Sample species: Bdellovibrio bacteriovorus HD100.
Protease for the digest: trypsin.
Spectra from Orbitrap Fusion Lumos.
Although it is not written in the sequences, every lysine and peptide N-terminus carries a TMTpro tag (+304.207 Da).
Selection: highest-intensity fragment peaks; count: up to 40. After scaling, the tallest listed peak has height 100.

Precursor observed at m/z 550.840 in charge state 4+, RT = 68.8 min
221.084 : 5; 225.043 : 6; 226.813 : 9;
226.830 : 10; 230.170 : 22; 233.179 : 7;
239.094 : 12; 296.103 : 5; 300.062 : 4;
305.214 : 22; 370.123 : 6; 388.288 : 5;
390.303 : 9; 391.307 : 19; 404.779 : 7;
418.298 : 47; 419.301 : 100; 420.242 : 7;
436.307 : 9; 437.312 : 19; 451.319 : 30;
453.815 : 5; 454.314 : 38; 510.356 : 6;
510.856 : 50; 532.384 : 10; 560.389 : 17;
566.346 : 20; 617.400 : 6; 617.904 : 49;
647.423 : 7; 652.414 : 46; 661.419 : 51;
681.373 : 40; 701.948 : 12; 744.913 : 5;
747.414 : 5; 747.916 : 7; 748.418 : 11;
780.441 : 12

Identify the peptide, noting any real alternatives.
KAVLVDSVVDDK
Match confidence: very high, 99%
Other candidates: nothing close

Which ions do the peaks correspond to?
661.42 → b7++
510.86 → b4++
617.90 → b6++
652.41 → b7-H2O++
681.37 → y3
454.31 → b3++
451.32 → y1
305.21 → tag ion
566.35 → y2
560.39 → b5++
701.95 → b8-H2O++
780.44 → y4
404.78 → b2++